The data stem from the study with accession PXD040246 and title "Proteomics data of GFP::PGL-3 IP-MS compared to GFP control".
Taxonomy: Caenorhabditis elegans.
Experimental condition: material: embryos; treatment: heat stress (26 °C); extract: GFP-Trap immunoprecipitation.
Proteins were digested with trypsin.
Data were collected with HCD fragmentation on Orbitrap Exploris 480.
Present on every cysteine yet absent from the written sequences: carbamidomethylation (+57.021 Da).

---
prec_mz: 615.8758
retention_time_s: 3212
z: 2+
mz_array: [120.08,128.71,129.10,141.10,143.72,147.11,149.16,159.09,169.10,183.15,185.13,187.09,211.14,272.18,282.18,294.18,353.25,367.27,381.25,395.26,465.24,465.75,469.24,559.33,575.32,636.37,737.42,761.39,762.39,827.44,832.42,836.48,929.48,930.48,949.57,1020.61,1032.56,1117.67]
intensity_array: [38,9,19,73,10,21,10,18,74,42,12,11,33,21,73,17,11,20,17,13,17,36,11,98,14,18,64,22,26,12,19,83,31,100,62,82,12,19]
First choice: LPALVTTQIFK
ID confidence: 0.99
Elemental formula: C59H99N13O15; Calculated mass: 1229.7384 Da; Mass error: -1.1 ppm; Explained intensity: 69%; Cleavages seen: 8 of 10; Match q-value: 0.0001; Precursor neutral mass: 1229.737 Da
Peak labels: 147.11 -> y1, 294.18 -> y2, 636.37 -> y5, 737.42 -> y6, 836.48 -> y7, 949.57 -> y8, 1020.61 -> y9, 1117.67 -> y10, 559.33 -> y10 2+, 211.14 -> b2, 282.18 -> b3, 395.26 -> b4, 129.10 -> y1-H2O, 183.15 -> a2, 367.27 -> a4, 141.10 -> internal-PA-CO, 169.10 -> internal-PA, 185.13 -> internal-AL, 381.25 -> internal-PALV, 120.08 -> immonium F